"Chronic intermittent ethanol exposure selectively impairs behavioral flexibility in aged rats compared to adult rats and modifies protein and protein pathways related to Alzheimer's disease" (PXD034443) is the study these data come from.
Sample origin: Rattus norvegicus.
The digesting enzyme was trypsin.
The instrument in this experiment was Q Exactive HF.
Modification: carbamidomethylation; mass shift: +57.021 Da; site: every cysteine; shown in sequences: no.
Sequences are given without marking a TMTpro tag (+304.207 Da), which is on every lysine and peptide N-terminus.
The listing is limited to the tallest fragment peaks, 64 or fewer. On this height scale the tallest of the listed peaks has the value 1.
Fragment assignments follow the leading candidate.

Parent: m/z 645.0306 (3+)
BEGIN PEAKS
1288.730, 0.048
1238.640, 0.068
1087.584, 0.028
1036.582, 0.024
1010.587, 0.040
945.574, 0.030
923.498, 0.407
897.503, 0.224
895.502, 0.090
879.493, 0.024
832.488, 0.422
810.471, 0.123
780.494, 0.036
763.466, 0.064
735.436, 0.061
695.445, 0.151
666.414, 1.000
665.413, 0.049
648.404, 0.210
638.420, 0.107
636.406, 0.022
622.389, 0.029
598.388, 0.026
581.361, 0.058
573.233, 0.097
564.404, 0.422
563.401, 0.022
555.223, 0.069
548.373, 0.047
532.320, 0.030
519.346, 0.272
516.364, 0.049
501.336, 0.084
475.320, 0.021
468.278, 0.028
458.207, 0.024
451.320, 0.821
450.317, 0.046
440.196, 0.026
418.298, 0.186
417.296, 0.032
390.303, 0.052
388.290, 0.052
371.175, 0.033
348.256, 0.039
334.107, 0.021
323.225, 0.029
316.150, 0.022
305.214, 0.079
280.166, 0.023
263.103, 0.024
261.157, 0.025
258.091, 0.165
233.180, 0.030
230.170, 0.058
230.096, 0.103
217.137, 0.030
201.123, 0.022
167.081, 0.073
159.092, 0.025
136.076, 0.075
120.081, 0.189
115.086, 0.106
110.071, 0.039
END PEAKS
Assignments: [(666.414, "b3"), (451.320, "y1"), (564.404, "y2"), (923.498, "b5"), (519.346, "b2"), (897.503, "y5"), (648.404, "b3-H2O"), (120.081, "imm. F"), (418.298, "b1"), (258.091, "internal PC"), (695.445, "y3"), (810.471, "y4"), (638.420, "a3"), (230.096, "internal PC-CO"), (573.233, "internal PCISD"), (895.502, "a5"), (501.336, "b2-H2O"), (305.214, "tag ion"), (1238.640, "b8"), (763.466, "b4"), (390.303, "a1"), (1010.587, "y6"), (371.175, "internal PCI"), (1036.582, "b6"), (879.493, "y5-H2O"), (458.207, "internal PCIS"), (201.123, "internal IS"), (316.150, "internal ISD"), (334.107, "internal SDM")]
Candidates:
1. ITFPCISDMIK: 0.99
Formula: C75[13C]14H147N15[15N]4O23S2 | Error: -0.5 ppm | Explained intensity: 74% | Backbone bonds with an ion: 10 of 10 | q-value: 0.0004 | Protein: Tyrosine-protein kinase Lyn (Lyn, Q07014) | Protein positions: 199-209 | Species: Rattus norvegicus | Neutral mass: 1932.070 Da | Order not fixed by the main ion series: none